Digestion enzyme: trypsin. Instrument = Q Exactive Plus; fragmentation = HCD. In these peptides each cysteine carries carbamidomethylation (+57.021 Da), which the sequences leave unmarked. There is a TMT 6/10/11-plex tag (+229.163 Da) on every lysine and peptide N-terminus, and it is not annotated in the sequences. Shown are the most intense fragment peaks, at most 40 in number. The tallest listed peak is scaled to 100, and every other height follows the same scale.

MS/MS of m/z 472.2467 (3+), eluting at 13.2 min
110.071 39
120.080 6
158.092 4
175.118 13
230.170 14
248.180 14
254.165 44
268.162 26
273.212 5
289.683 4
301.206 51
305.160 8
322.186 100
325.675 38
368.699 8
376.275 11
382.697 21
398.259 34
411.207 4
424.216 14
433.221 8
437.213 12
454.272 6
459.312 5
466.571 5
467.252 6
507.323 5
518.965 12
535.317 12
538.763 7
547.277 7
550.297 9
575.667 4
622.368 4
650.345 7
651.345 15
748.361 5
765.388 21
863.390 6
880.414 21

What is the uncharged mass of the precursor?
Take the m/z, subtract 1.00728, multiply what remains by 3, and you get 1413.718 Da.

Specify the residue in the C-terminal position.
Arginine (R)

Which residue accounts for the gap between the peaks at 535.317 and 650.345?
Measured gap 115.028 versus residue mass 115.027: a match to aspartate (D).

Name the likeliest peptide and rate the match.
APHDNTIDFR
How sure: 99%
Other candidates: none in contention

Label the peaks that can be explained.
mz,ion
175.118,y(1)
322.186,y(2)
437.213,y(3)
550.297,y(4)
651.345,y(5)
765.388,y(6)
880.414,y(7)
301.206,b(1)
398.259,b(2)
535.317,b(3)
268.162,b(3)²⁺
650.345,b(4)
325.675,b(4)²⁺
382.697,b(5)²⁺
433.221,b(6)²⁺
547.277,b(8)²⁺
158.092,y(1)-NH3
305.160,y(2)-NH3
748.361,y(6)-NH3
863.390,y(7)-NH3
424.216,b(6)-H2O²⁺
538.763,b(8)-NH3²⁺
273.212,a(1)
507.323,a(3)
466.571,prec-NH3³⁺
110.071,H immonium
120.080,F immonium
230.170,tag ion

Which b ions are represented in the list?
b1, b2, b3, b4, b5, b6 and b8.

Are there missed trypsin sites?
Zero missed sites.

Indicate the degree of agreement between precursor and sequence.
Using the theoretical m/z of 472.2474, one obtains an error of -1.5 ppm.

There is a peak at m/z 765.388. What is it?
mz=765.388; ion=y(6); description=the last 6 residues (NTIDFR), charge 1+